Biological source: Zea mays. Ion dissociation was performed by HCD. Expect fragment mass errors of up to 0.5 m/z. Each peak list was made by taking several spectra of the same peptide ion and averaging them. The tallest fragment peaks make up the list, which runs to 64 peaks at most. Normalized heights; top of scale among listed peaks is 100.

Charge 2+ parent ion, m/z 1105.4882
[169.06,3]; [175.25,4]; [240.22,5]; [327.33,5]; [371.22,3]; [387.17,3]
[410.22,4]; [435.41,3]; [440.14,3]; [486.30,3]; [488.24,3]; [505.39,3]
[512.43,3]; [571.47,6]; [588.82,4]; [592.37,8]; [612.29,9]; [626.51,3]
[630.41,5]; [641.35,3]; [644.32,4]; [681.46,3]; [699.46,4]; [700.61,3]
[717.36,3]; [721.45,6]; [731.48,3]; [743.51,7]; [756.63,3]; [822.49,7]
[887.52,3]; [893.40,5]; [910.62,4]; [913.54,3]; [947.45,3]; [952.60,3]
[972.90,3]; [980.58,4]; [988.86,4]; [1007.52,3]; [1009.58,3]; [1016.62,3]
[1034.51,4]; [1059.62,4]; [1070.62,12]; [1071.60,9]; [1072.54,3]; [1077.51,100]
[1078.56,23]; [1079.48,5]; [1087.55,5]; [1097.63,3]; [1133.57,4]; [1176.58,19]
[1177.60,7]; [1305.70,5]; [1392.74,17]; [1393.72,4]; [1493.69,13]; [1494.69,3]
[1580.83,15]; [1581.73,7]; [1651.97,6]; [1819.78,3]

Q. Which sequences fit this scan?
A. TSDSPAASTSEVPSATESSNER
Match confidence: 99%
Other contenders: none

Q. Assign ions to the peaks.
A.
m/z 175.25: y1
m/z 505.39: y4
m/z 592.37: y5
m/z 721.45: y6
m/z 822.49: y7
m/z 893.40: y8
m/z 980.58: y9
m/z 1077.51: y10
m/z 1176.58: y11
m/z 588.82: y11++
m/z 1305.70: y12
m/z 1392.74: y13
m/z 1493.69: y14
m/z 1580.83: y15
m/z 1651.97: y16
m/z 1819.78: y18
m/z 910.62: y18++
m/z 630.41: b7
m/z 717.36: b8
m/z 1034.51: b11
m/z 1133.57: b12
m/z 1059.62: y10-H2O
m/z 612.29: b7-H2O
m/z 699.46: b8-H2O
m/z 887.52: b10-H2O
m/z 1016.62: b11-H2O
m/z 1078.56: y10 iso1
m/z 1177.60: y11 iso1
m/z 1393.72: y13 iso1
m/z 1494.69: y14 iso1
m/z 1581.73: y15 iso1

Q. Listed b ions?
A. b7, b8, b11 and b12.

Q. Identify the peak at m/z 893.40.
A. At m/z 893.40 the ion is y8, which denotes the last 8 residues (ATESSNER), charge 1+.

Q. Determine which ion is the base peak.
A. m/z 1077.51 is identified as y10, representing the last 10 residues (PSATESSNER), charge 1+.

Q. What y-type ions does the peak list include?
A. y1, y4, y5, y6, y7, y8, y9, y10, y11, y12, y13, y14, y15, y16 and y18.